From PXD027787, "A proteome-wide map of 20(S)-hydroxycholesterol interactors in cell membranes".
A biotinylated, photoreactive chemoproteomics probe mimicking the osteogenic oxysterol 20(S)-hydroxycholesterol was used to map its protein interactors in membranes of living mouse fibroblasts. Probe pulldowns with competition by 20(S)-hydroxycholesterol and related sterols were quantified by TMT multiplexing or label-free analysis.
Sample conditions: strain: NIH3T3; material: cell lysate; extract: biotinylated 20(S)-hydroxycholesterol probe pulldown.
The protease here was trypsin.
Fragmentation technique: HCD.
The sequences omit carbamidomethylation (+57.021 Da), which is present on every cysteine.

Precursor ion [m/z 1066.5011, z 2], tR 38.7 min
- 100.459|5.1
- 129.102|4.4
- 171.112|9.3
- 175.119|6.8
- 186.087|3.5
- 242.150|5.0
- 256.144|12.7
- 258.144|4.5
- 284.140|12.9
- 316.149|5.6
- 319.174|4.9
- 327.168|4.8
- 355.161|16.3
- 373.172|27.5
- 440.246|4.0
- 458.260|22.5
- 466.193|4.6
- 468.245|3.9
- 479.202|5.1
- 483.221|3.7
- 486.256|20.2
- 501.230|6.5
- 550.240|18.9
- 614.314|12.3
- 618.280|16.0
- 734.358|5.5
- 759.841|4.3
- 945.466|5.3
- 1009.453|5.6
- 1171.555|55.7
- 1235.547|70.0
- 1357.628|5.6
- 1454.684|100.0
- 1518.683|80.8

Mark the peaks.
175.119 -> y1 +R | 319.174 -> y3 +GS | 479.202 -> y4 +C | 550.240 -> y5 +A | 734.358 -> y7 +AI | 1009.453 -> y9 +QM(ox) | 1235.547 -> y11 +PE | 618.280 -> y11++ | 1518.683 -> y13 +PW | 759.841 -> y13++ | 171.112 -> b2 +GL | 258.144 -> b3 +S | 373.172 -> b4 +D | 486.256 -> b5 +L | 614.314 -> b6 +Q | 1171.555 -> y11-CH4SO | 1357.628 -> y12-CH4SO | 1454.684 -> y13-CH4SO | 355.161 -> b4-H2O | 468.245 -> b5-H2O | 458.260 -> a5 | 242.150 -> LQ internal | 256.144 -> PW-CO internal | 284.140 -> PW internal | 316.149 -> LSD internal

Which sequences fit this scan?
GLSDLQPWPEQM(ox)AIACGSR [0.99]

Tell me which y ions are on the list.
y1, y3, y4, y5, y7, y9, y11 and y13.

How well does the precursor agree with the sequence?
The calculated m/z is 1066.4986, so the error is +2.3 ppm.

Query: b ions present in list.
b2, b3, b4, b5 and b6.